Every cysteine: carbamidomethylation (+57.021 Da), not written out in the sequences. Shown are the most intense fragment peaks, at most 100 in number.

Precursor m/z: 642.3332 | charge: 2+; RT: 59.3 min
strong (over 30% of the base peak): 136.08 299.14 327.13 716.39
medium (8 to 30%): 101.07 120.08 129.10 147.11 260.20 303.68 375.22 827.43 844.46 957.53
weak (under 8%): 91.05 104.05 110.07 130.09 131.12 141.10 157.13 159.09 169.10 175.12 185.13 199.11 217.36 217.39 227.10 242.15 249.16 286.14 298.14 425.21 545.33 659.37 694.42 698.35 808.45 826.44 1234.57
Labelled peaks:
y1+	147.11
y2+	260.20
y3+	375.22
y5+	545.33
y6+	659.37
y7+	716.39
y8+	844.46
y9+	957.53
b2+	327.13
y1-H2O+	129.10
y1-NH3+	130.09
y8-H2O+	826.44
y8-NH3+	827.43
a2+	299.14
int LQ	242.15
int GID	286.14
imm Q	101.07
imm Y	136.08
ID: YYLQGNGIDLK
Probability: 99%
Mods: none
Chemical formula: C59H90N14O18
Mass error: -3.0 ppm
Explained intensity: 80%
Residues the ladder does not order: G7-I8

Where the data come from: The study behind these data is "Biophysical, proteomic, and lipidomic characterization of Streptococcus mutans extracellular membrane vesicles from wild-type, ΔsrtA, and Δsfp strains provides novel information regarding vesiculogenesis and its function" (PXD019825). The sample derives from Streptococcus mutans serotype C. Conditions of this sample: material: cytoplasmic membrane; medium: Terleckyj defined medium; genotype: wild type. Digest: trypsin. Spectra from Q Exactive HF.